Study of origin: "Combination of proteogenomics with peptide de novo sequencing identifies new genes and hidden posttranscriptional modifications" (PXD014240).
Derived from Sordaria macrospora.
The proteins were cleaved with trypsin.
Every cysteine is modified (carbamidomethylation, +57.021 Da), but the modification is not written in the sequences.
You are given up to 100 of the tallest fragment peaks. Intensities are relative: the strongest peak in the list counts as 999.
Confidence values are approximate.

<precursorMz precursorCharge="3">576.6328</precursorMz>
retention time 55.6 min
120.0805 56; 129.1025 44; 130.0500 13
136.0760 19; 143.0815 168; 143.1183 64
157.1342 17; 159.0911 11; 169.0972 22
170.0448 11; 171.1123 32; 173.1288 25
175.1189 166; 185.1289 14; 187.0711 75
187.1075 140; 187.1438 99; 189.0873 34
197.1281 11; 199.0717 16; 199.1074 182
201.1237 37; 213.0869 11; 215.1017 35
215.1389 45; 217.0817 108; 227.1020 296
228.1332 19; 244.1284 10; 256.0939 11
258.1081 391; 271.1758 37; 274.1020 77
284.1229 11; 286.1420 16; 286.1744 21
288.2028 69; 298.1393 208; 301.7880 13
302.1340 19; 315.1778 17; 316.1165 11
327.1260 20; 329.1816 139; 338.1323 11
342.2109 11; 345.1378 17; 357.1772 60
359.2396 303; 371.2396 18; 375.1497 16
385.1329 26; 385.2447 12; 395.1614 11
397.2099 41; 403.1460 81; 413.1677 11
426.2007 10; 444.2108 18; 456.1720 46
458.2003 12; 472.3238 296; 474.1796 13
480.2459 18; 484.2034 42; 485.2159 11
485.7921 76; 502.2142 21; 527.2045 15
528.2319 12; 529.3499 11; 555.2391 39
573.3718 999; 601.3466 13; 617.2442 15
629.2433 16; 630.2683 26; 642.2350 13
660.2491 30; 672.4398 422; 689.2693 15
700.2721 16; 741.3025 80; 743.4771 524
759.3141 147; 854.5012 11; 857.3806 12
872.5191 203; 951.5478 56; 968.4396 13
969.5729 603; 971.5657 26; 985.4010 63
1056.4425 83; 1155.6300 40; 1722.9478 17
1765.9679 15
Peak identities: 175.1189 (y1 +R), 288.2028 (y2 +I), 359.2396 (y3 +A), 472.3238 (y4 +L), 573.3718 (y5 +T), 672.4398 (y6 +V), 743.4771 (y7 +A), 872.5191 (y8 +E), 969.5729 (y9 +P), 1155.6300 (y11 +GE), 143.0815 (b2 +AA), 258.1081 (b3 +D), 357.1772 (b4 +V), 444.2108 (b5 +S), 630.2683 (b7 +EG), 759.3141 (b8 +E), 985.4010 (b10 +PE), 1056.4425 (b11 +A), 271.1758 (y2-NH3), 342.2109 (y3-NH3), 854.5012 (y8-H2O), 426.2007 (b5-H2O), 555.2391 (b6-H2O), 741.3025 (b8-H2O), 329.1816 (a4), 143.1183 (int AV-CO), 157.1342 (int LA-CO), 169.0972 (int VS-H2O), 171.1123 (int AV), 173.1288 (int VT-CO), 185.1289 (int LA), 187.0711 (int AD), 187.1075 (int VS), 187.1438 (int TL-CO), 189.0873 (int SE-CO), 197.1281 (int TL-H2O), 199.0717 (int SE-H2O), 199.1074 (int EP-CO), 201.1237 (int VT), 215.1017 (int DV), 215.1389 (int TL), 217.0817 (int SE), 227.1020 (int EP), 256.0939 (int SEG-H2O), 274.1020 (int SEG), 284.1229 (int GEP), 286.1420 (int ADV), 286.1744 (int TLA), 298.1393 (int PEA), 302.1340 (int DVS), 316.1165 (int EGE), 385.2447 (int AVTL), 397.2099 (int PEAV), 403.1460 (int SEGE), 413.1677 (int EGEP)
Assignment: AADVSEGEPEAVTLAIR
Reliability: 99%
Chemical formula: C73H122N20O28
Calculated monoisotopic mass: 1726.8737 Da
Error: +1.6 ppm
Bond coverage: 15 of 16
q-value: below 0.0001
Measured neutral mass: 1726.877 Da
Termini: one end was not made by the enzyme